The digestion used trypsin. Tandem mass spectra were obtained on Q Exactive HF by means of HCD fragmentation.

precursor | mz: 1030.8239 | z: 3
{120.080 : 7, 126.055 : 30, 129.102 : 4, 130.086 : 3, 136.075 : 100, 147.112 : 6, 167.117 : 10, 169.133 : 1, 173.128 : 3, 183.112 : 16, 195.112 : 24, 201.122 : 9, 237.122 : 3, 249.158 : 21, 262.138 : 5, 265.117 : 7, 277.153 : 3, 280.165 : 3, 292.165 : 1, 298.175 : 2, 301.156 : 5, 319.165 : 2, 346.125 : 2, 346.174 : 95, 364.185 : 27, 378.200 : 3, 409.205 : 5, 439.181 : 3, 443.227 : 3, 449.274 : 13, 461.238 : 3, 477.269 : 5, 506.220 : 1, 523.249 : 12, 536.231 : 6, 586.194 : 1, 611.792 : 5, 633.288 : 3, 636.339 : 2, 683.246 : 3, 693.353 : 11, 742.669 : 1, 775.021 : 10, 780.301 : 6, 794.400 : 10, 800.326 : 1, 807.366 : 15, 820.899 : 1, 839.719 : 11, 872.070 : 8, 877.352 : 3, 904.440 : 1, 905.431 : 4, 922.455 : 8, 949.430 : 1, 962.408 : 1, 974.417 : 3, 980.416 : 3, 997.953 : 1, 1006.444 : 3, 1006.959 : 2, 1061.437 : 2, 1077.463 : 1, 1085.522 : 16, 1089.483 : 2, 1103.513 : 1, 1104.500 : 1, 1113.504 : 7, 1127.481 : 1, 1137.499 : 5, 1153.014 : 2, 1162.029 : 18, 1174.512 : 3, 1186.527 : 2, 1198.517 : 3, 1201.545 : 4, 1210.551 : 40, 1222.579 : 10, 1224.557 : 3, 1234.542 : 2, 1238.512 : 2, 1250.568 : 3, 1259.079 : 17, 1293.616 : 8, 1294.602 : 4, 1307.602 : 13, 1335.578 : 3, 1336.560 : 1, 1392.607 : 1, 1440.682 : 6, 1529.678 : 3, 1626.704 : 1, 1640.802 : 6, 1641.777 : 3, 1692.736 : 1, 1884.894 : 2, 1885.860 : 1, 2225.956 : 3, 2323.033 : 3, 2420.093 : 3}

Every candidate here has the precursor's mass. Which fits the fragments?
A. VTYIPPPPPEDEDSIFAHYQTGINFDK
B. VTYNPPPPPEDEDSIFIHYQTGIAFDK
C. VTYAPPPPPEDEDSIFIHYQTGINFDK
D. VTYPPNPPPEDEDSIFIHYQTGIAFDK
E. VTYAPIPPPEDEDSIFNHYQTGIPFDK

A, which is VTYIPPPPPEDEDSIFAHYQTGINFDK. A count of matched b and y ions gives 24 for A, 5 for B, 14 for C, 6 for D and 6 for E.

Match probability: 0.99
Peak labels: 120.080 immonium F | 129.102 y1-H2O | 130.086 y1-NH3 | 136.075 immonium Y | 147.112 y1 | 167.117 internal-PP-CO | 173.128 a2 | 183.112 b2-H2O | 195.112 internal-PP | 201.122 b2 | 237.122 internal-TY-CO | 249.158 internal-YI-CO | 262.138 y2 | 265.117 internal-TY | 277.153 internal-YI | 292.165 internal-PPP | 346.174 b3-H2O | 364.185 b3 | 378.200 internal-TYI | 409.205 y3 | 439.181 internal-PPED | 449.274 a4 | 477.269 b4 | 506.220 y4-NH3 | 523.249 y4 | 536.231 internal-PPPED | 586.194 internal-PEDED | 611.792 y10²⁺ | 633.288 internal-PPPPED | 683.246 internal-PPEDED | 693.353 y6 | 794.400 y7 | 820.899 y14²⁺ | 904.440 y8-H2O | 905.431 y8-NH3 | 922.455 y8 | 1085.522 y9 | 1104.500 y19-H2O²⁺ | 1113.504 y19²⁺ | 1153.014 y20-H2O²⁺ | 1162.029 y20²⁺ | 1201.545 y21-H2O²⁺ | 1210.551 y21²⁺ | 1222.579 y10 | 1250.568 y22-NH3²⁺ | 1259.079 y22²⁺ | 1293.616 y11 | 1307.602 y23²⁺ | 1440.682 y12 | 1640.802 y14 | 2323.033 y20 | 2420.093 y21